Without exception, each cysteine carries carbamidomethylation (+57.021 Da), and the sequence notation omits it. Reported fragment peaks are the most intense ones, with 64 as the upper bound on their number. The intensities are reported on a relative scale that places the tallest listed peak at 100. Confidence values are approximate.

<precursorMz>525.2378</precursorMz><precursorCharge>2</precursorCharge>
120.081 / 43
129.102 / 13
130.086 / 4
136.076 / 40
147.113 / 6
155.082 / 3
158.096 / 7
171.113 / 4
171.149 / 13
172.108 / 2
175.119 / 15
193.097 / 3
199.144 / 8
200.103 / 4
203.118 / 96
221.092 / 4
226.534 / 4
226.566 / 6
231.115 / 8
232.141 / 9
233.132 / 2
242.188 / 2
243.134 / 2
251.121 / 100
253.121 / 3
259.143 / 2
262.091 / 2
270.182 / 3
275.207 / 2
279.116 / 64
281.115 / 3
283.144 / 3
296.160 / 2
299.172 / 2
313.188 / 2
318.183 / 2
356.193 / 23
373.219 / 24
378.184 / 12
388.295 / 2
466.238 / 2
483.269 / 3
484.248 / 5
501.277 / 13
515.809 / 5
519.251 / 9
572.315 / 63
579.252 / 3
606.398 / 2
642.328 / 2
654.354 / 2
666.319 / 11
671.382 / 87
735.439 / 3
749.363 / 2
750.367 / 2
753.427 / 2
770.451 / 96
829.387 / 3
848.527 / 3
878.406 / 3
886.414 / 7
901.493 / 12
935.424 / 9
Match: YGYFTADGR [0.99]
Calculated monoisotopic mass: 1048.4614 Da; Precursor error: -0.3 ppm; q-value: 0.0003; Protein: Cellobiose phosphorylase (Ferpe_0816, H9UBN9); Neutral mass: 1048.461 Da; Order not shown by the fragments: T5-D7
Annotation:
y5-H2O(2+): 251.121
imm. F: 120.081
imm. Y: 136.076
y1: 175.119
y6: 666.319
y5: 519.251
y2: 232.141
y8: 886.414
b2: 221.092
a2: 193.097
y7: 829.387
Likely also present: QALEAFLKK (2+), giving y1 147.113, b2 200.103, y2 275.207, b3 313.188, y3 388.295, y5 606.398, y6 735.439, y7 848.527

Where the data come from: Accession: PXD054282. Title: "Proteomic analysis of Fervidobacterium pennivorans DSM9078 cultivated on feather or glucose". The material is from Fervidobacterium pennivorans DSM 9078. Conditions of this sample: strain: DSM 9078; genome: CP003260. Digest: trypsin. Which instrument? Orbitrap Exploris 480.